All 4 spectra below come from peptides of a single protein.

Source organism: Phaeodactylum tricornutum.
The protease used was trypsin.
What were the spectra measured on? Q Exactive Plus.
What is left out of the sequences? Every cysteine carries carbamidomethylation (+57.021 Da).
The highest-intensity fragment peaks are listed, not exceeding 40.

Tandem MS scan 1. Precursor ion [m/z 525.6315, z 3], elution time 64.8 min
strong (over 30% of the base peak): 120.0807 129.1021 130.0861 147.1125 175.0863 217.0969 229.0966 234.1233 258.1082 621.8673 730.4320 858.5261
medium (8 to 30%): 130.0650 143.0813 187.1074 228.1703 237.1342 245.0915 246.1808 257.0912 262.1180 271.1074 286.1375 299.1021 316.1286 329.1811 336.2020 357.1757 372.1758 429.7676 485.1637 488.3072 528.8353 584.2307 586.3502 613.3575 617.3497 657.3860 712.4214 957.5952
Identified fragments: 147.1125: y1 | 246.1808: y2 | 488.3072: y4 | 617.3497: y5 | 730.4320: y6 | 858.5261: y7 | 429.7676: y7^2+ | 957.5952: y8 | 528.8353: y9^2+ | 586.3502: y10^2+ | 621.8673: y11^2+ | 657.3860: y12^2+ | 262.1180: b2 | 129.1021: y1-H2O | 130.0861: y1-NH3 | 228.1703: y2-H2O | 712.4214: y6-H2O | 613.3575: y11-NH3^2+ | 245.0915: b2-NH3 | 316.1286: b3-NH3 | 234.1233: a2 | 143.0813: internal AA | 258.1082: internal AAD | 286.1375: internal ADV | 357.1757: internal AADV | 372.1758: internal LEE | 120.0807: imm. F
Candidate sequences:
#1 NFAADVVKLEEIVK | 0.99

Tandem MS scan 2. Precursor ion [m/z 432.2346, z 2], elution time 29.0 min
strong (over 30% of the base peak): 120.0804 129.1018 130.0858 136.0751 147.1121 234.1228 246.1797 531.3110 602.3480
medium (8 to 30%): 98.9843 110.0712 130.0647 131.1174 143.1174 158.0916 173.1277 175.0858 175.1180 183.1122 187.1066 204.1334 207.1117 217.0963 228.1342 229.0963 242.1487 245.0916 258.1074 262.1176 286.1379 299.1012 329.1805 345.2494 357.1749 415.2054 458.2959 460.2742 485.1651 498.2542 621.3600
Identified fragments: 147.1121: y1 | 246.1797: y2 | 345.2494: y3 | 460.2742: y4 | 531.3110: y5 | 602.3480: y6 | 262.1176: b2 | 129.1018: y1-H2O | 130.0858: y1-NH3 | 245.0916: b2-NH3 | 234.1228: a2 | 258.1074: internal AAD | 286.1379: internal ADV | 357.1749: internal AADV | 120.0804: imm. F
Candidate sequences:
#1 NFAADVVK | 0.99

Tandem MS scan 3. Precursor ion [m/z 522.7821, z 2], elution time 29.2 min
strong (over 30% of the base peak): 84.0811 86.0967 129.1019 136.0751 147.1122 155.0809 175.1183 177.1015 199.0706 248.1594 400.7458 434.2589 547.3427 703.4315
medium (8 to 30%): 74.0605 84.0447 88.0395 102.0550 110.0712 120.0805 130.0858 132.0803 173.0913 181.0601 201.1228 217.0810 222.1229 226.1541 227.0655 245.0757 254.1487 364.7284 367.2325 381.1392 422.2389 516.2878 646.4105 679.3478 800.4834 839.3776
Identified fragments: 147.1122: y1 | 248.1594: y2 | 434.2589: y4 | 547.3427: y5 | 646.4105: y6 | 703.4315: y7 | 800.4834: y8 | 400.7458: y8^2+ | 245.0757: b2 | 129.1019: y1-H2O | 130.0858: y1-NH3 | 227.0655: b2-H2O | 381.1392: b4-H2O | 102.0550: a1 | 217.0810: a2 | 155.0809: internal PG | 201.1228: internal IS | 254.1487: internal PGV | 367.2325: internal PGVI | 74.0605: imm. T | 84.0447: imm. E-H2O | 84.0811: imm. K-NH3 | 86.0967: imm. L/I | 88.0395: imm. D
Candidate sequences:
#1 EDPGVISVTK | 0.99

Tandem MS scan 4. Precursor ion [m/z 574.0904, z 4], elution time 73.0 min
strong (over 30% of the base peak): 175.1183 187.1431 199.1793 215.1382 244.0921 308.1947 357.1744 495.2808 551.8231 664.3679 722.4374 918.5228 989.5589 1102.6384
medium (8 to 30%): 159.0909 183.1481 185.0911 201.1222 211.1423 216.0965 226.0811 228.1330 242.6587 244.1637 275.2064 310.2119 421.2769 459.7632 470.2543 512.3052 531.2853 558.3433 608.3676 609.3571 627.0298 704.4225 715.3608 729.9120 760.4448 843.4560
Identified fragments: 275.2064: y2 | 760.4448: y6 | 918.5228: y8 | 459.7632: y8^2+ | 989.5589: y9 | 495.2808: y9^2+ | 1102.6384: y10 | 551.8231: y10^2+ | 608.3676: y11^2+ | 729.9120: y13^2+ | 627.0298: y17^3+ | 215.1382: b2 | 512.3052: b5 | 609.3571: b6 | 722.4374: b7 | 664.3679: y12-NH3^2+ | 310.2119: b3-H2O | 704.4225: b7-H2O | 187.1431: a2 | 183.1481: internal PL-CO | 185.0911: internal SP | 201.1222: internal IS | 211.1423: internal PL | 216.0965: internal NE-CO | 226.0811: internal NE-H2O | 228.1330: internal LN | 244.0921: internal NE | 308.1947: internal PPL | 357.1744: internal LNE | 421.2769: internal PPLL
Candidate sequences:
#1 LTISPPLLNELIASADKLEKK | 0.99

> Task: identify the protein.
Transaldolase (PTTT1_LOCUS7228, A0A8J9X1Q8).

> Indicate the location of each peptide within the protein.
EDPGVISVTK (125-134), LTISPPLLNELIASADKLEKK (168-188), NFAADVVK (229-236), NFAADVVKLEEIVK (229-242).

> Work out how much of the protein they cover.
The covered part amounts to 45 of 245 residues (18%).